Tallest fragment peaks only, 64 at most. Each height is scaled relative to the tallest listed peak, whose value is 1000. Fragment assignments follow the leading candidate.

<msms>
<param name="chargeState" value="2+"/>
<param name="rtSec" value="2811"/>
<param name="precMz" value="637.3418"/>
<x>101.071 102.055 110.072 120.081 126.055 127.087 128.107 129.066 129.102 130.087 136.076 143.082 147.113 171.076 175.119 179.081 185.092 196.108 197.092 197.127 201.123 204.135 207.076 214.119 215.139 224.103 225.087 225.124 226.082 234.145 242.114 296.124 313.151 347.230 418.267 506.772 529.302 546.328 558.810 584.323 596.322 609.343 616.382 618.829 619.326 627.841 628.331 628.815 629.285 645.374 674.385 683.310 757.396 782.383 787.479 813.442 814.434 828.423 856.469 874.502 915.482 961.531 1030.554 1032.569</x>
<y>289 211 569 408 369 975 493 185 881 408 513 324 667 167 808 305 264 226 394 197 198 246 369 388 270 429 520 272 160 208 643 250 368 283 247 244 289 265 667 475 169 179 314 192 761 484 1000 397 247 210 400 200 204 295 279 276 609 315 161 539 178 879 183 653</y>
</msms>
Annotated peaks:
Q immonium: 101.071
y1-H2O: 129.102
y1-NH3: 130.087
a1: 143.082
y1: 147.113
b1: 171.076
a2: 214.119
b2-H2O: 224.103
b2-NH3: 225.087
b2: 242.114
b3-NH3: 296.124
b3: 313.151
y3: 347.230
y4: 418.267
y5-NH3: 529.302
y5: 546.328
precursor-H2O++: 628.331
y6: 674.385
y8: 874.502
y9: 961.531
y10: 1032.569
Peptide: (+42.01)-QAASSLQQASLK
How sure: more likely than not
Next best: -

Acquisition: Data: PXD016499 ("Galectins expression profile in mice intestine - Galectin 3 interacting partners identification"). Sample from Mus musculus. Experimental condition: strain: C57BL/6; material: jejunum enterocytes. Cleaved with trypsin. MS2 fragmentation method: HCD.